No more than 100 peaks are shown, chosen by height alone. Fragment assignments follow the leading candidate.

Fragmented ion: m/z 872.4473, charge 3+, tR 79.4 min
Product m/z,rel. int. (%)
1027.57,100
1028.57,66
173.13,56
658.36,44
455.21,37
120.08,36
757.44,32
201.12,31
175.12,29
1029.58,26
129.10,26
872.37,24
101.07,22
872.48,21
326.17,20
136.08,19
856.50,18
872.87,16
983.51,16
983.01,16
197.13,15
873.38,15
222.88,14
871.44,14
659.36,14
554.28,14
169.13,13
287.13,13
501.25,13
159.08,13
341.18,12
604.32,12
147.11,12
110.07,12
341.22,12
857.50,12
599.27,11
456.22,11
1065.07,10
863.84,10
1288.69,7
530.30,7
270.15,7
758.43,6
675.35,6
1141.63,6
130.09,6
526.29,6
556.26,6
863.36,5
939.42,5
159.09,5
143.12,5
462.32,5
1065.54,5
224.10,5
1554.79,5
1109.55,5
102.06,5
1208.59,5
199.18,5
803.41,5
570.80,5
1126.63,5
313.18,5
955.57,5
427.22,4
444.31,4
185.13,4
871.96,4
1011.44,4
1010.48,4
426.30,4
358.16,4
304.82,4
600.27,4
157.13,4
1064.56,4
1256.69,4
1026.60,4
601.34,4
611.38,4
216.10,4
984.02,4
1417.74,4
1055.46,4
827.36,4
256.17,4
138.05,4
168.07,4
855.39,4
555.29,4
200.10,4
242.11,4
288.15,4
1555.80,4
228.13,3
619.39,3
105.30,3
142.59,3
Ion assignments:
  175.12 y1 +R
  530.30 y6
  601.34 y7 +A
  658.36 y8 +G
  757.44 y9 +V
  856.50 y10 +V
  955.57 y11 +V
  1026.60 y12 +A
  1141.63 y13 +D
  1288.69 y14 +F
  1417.74 y15 +E
  1554.79 y16 +H
  983.01 y20++
  201.12 b2 +SI
  288.15 b3 +S
  270.15 b3-H2O
  341.18 b4-H2O
  173.13 a2
  228.13 internal VGA
  256.17 internal VVG
  287.13 internal SAQ
  101.07 imm(Q)
  102.06 imm(E)
  110.07 imm(H)
  120.08 imm(F)
  136.08 imm(Y)
  659.36 y8 isotope
  857.50 y10 isotope
  983.51 y20++ isotope
  984.02 y20++ 2nd isotope
  1555.80 y16 isotope
Best candidate: SISAQYPVVDHEFDAVVVGAGGAGLR via the M+1 peak, good
Molecular formula: C116H180N32O37; Monoisotopic mass: 2613.3187 Da; Matched intensity: 38%; Bonds covered: 15 of 25; Protein match: Succinate dehydrogenase [ubiquinone] flavoprotein subunit, mitochondrial (SDHA, P31040); Location: 50-75; Precursor neutral mass: 2614.320 Da (M+1 peak); Residues whose order the peaks leave open: S1-I2, A4-Y6, P7-D10, G21-L25

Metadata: The material is from Homo sapiens. The sample: material: liver tissue; method: LC-MS/MS, Q Exactive HF. Method used for fragmentation: HCD.